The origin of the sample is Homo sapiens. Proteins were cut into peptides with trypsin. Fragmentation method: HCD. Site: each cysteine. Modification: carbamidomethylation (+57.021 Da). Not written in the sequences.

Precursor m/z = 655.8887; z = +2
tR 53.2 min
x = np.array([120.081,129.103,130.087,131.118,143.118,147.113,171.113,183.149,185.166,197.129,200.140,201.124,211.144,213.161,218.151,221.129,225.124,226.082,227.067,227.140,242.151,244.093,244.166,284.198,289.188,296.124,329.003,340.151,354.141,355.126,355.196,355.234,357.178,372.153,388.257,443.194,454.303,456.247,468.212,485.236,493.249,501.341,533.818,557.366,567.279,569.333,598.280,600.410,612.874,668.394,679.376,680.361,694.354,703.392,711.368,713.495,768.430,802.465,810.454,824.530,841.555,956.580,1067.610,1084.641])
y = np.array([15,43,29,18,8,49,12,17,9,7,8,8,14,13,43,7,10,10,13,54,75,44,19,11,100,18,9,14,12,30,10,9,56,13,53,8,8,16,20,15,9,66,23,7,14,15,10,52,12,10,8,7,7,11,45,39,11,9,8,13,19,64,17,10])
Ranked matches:
* (+42.01)-ALQDQLVLVAAK, probability 99%
PTMs: acetylation on the N-terminus
Monoisotopic mass: 1309.7606 Da
Error: +1.7 ppm
Cleavages seen: 10 of 11
Protein match: Angiotensinogen (AGT, P01019)
Neutral mass: 1309.763 Da
Annotated peaks:
ion	m/z
y1	147.11
y2	218.15
y3	289.19
y4	388.26
y5	501.34
y6	600.41
y7	713.50
y8	841.56
y9	956.58
y10	1084.64
b2	227.14
b3	355.20
b5	598.28
b6	711.37
y1-H2O	129.10
y1-NH3	130.09
y2-H2O	200.14
y2-NH3	201.12
y8-NH3	824.53
y10-NH3	1067.61
y10-H2O²⁺	533.82
int(VA-CO)	143.12
int(VA)	171.11
int(LV-CO)	185.17
int(LV)	213.16
int(LQ)	242.15
int(QD)	244.09
int(LVA)	284.20
int(LVAA)	355.23
int(LQD)	357.18
int(QDQ)	372.15
int(QLVL)	454.30
int(DQLV)	456.25
int(LQDQ)	485.24